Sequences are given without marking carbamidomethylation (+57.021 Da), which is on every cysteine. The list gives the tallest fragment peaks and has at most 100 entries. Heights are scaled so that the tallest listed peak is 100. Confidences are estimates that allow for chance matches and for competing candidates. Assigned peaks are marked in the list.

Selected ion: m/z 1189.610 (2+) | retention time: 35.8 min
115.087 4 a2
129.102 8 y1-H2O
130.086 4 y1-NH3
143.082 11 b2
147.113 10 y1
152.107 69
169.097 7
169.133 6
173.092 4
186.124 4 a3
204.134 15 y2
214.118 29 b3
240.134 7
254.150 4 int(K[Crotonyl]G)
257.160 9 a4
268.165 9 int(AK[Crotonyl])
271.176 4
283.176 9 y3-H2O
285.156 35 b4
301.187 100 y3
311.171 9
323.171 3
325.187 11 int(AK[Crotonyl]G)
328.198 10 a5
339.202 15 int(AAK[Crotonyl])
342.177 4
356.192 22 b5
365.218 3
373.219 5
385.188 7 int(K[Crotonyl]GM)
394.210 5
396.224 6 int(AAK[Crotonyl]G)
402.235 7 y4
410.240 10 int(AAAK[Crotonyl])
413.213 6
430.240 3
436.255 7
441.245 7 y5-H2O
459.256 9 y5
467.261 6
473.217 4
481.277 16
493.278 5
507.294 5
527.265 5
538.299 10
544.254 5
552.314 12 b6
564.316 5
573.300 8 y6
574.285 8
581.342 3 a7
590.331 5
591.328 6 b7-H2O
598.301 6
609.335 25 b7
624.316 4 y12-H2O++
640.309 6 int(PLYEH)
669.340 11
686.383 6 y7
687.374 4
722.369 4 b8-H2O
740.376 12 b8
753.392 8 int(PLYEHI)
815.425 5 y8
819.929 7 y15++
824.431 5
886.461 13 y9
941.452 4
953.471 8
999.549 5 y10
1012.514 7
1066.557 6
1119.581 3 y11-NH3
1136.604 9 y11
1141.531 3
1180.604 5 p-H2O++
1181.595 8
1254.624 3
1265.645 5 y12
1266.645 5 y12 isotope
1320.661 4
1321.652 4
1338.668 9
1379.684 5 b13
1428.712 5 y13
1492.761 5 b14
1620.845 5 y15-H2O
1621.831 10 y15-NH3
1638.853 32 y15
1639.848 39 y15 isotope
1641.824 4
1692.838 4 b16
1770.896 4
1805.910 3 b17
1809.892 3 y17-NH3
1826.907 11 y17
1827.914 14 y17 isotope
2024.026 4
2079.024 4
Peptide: AAAAAK[Crotonyl]GMPLYEHIAELNGTPGK 0.99
PTMs: crotonylation on K6 | Molecular formula: C106H168N28O32S | Calculated monoisotopic mass: 2377.2100 Da | Intensity explained: 67% | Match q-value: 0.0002 | Protein: Enolase (eno, P0A6Q1) | Position in protein: 121-143 | Protein's organism: Escherichia coli | Order not shown by the fragments: P9-L10

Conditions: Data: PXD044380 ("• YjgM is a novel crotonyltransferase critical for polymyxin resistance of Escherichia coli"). The sample was taken from Escherichia coli. Whole-cell protein digested with trypsin; crotonyl-lysine peptides enriched with anti-crotonyl resin; nanoLC on a 15 cm C18 column with a 40 min gradient; NSI Q Exactive Plus MS/MS. The proteins were cleaved with trypsin. Spectra were acquired by HCD fragmentation.